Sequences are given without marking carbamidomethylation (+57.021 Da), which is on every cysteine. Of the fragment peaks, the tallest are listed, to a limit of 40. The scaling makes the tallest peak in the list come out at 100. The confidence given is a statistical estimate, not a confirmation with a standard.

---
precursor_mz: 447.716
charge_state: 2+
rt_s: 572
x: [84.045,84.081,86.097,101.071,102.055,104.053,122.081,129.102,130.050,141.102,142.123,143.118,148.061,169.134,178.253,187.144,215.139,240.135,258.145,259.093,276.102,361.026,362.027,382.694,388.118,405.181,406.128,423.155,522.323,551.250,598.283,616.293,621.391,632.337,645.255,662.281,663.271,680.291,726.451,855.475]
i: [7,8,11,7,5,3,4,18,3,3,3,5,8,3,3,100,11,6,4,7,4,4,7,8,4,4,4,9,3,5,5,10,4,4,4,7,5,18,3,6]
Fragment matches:
a2 187.144
y5 680.291
imm L/I 86.097
b2 215.139
y5-CH4SO 616.293
y3 423.155
imm K-NH3 84.081
y1 148.061
imm Q 101.071
y5-H2O 662.281
y2-NH3 259.093
imm E-H2O 84.045
int EK-H2O 240.135
imm E 102.055
y4 551.250
y5-NH3 663.271
int EKM(ox) 405.181
int M(ox)Q 276.102
y3-NH3 406.128
int EK 258.145
y1-H2O 130.050
imm M 104.053
Best candidate: TIEKM(ox)QE (0.99)
Modifications: oxidation on M5; Monoisotopic mass: 893.4164 Da; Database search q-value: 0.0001; From protein: Large ribosomal subunit protein uL24 (RPL26, P61254); Taxon: Homo sapiens; Neutral mass: 893.417 Da; Order not fixed by the main ion series: T1-I2, M5-Q6

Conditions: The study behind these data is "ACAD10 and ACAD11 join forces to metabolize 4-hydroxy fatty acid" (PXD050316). Material from Homo sapiens was analysed. The sample: material: cell lysate affinity pull-down; extract: anti-HA pull-down. Digestion: Glu-C. Spectra were recorded on Orbitrap Fusion Lumos using HCD fragmentation.